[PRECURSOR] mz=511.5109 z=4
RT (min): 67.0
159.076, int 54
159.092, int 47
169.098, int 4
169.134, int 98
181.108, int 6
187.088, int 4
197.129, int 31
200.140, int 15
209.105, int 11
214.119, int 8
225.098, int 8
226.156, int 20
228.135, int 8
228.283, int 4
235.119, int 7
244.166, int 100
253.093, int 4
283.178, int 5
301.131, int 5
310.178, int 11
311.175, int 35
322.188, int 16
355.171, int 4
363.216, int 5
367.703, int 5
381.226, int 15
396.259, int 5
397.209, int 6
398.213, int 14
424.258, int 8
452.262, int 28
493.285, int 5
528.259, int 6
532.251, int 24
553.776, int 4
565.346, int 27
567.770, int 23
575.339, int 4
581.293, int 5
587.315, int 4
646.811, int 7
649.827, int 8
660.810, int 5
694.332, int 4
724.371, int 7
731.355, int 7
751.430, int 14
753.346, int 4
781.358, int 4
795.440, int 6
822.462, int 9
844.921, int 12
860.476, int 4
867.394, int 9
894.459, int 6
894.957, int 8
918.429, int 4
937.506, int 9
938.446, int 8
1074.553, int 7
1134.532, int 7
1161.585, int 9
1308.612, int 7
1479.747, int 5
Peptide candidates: {"SAPVNLYHSHDAWLAHPK": "99%"}
Mods: none
Monoisotopic mass: 2042.0122 Da
Matched intensity: 77%
Bonds covered: 14 of 17
Protein: Egg-specific protein (693022, Q17219)
Taxon: Bombyx mori
Specificity: one end was not made by the enzyme
Order not fixed by the main ion series: S1-A2, N5-L6, P17-K18
Peak assignments: 244.166 (y2 +PK); 381.226 (y3 +H); 452.262 (y4 +A); 565.346 (y5 +L); 283.178 (y5^2); 751.430 (y6 +W); 822.462 (y7 +A); 937.506 (y8 +D); 1074.553 (y9 +H); 1161.585 (y10 +S); 581.293 (y10^2); 649.827 (y11^2 +H); 731.355 (y12^2 +Y); 844.921 (y14^2 +NL); 894.459 (y15^2 +V); 159.076 (b2 +SA); 553.776 (b10^2); 646.811 (b12^2 +DA); 226.156 (y2-H2O); 363.216 (y3-H2O); 367.703 (y6-NH3^2); 228.135 (a3); 169.098 (int AP); 169.134 (int PV-CO); 181.108 (int AH-CO); 197.129 (int PV); 209.105 (int AH); 214.119 (int VN); 225.098 (int HS); 235.119 (int HP); 253.093 (int HD); 301.131 (int YH); 311.175 (int PVN); 322.188 (int LAH); 424.258 (int PVNL); 528.259 (int NLYH); 159.092 (W immonium); 894.957 (y15^2 M+1)

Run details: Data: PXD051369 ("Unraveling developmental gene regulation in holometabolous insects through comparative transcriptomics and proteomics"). This sample is of Bombyx mori origin. Protease for the digest: trypsin. The mass spectrometer used was Orbitrap Exploris 480, with HCD as the fragmentation method.